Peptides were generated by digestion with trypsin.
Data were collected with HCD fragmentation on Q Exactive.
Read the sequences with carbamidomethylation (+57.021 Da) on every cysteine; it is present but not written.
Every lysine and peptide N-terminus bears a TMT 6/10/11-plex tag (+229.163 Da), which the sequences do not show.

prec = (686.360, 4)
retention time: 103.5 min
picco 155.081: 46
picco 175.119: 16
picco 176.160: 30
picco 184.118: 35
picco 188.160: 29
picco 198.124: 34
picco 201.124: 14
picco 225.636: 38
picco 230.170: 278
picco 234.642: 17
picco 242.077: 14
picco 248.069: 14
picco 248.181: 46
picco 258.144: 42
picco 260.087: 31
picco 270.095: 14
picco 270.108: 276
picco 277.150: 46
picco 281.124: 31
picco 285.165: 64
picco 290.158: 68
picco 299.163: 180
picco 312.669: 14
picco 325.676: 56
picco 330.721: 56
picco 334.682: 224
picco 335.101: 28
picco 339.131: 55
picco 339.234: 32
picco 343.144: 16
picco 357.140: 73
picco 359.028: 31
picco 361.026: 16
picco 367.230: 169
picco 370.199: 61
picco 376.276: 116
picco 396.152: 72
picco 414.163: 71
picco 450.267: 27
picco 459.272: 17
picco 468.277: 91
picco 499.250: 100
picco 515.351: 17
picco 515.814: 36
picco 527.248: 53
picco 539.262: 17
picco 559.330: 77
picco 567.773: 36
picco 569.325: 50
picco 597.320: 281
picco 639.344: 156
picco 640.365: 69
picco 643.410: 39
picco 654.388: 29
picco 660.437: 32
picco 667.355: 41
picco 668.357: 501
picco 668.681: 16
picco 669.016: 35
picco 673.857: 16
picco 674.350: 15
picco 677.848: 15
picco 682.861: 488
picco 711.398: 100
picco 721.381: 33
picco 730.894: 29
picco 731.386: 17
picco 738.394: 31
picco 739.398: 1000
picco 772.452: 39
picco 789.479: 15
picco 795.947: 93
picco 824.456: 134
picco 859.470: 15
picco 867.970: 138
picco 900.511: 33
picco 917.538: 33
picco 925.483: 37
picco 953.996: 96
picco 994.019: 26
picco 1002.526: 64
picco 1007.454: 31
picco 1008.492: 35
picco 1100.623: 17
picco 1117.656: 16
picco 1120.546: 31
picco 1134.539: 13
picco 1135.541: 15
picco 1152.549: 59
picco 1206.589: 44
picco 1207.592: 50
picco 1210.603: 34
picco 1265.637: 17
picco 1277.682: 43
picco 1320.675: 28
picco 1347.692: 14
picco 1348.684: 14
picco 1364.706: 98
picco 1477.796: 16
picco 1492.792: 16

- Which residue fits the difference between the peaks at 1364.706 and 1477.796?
  They sit 113.090 apart, and that matches leucine or isoleucine (L/I) (residue mass 113.084).

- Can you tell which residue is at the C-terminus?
  Lysine [K].

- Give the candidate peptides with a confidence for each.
  HTEAAPGDSGLISCSLQEQRK, 0.99

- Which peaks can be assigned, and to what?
  b5 739.398; b4 668.357; y9++ 682.861; b3 597.320; intact tag 230.170; internal-PGD 270.108; b4++ 334.682; b3++ 299.163; b1 367.230; y8++ 639.344; y13++ 867.970; y12++ 824.456; y1 376.276; internal-LQEQ 499.250; a5 711.398; y9 1364.706; y15++ 953.996; y11++ 795.947; b2 468.277; y7++ 559.330; internal-PGDS 357.140; internal-PGDSG 414.163; a4 640.365; b3-H2O++ 290.158; internal-QR 285.165; y16++ 1002.526; b5++ 370.199; b10 1152.549; y3++ 330.721; b4-H2O++ 325.676; internal-PGDSGL 527.248; a3 569.325; internal-PG 155.081; y8 1277.682; internal-SGL 258.144; y3-NH3 643.410; y4-NH3 772.452; b2-H2O++ 225.636; y14++ 925.483; y6++ 515.814; b10-H2O++ 567.773; y16+++ isotope 669.016; b1++ 184.118; b8 1008.492; b5-H2O 721.381; y5-NH3 900.511; y5 917.538; y3 660.437; a1 339.234; internal-GDS 260.087; y10-NH3++ 730.894; internal-SCS 335.101; b2-H2O 450.267; b2++ 234.642; b11 1265.637; y5++ 459.272; b9-H2O++ 539.262; y2-NH3 515.351; y7-NH3 1100.623; y16+++ 668.681; y7 1117.656; y9-H2O++ 673.857; y10 1477.796; y4 789.479; y9-NH3++ 674.350; b10-H2O isotope 1135.541; internal-IS 201.124; internal-SC 248.069; internal-GDS-H2O 242.077; y9-NH3 1347.692; b10-H2O 1134.539

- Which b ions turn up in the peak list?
  b1, b2, b3, b4, b5, b8, b10 and b11.

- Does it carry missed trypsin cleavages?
  Missed after R20; count 1.

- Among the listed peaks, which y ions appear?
  y1, y3, y4, y5, y6, y7, y8, y9, y10, y11, y12, y13, y14, y15 and y16.

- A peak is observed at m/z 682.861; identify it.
  Ion y9++ is the peak at m/z 682.861: the last 9 residues (SCSLQEQRK), charge 2+.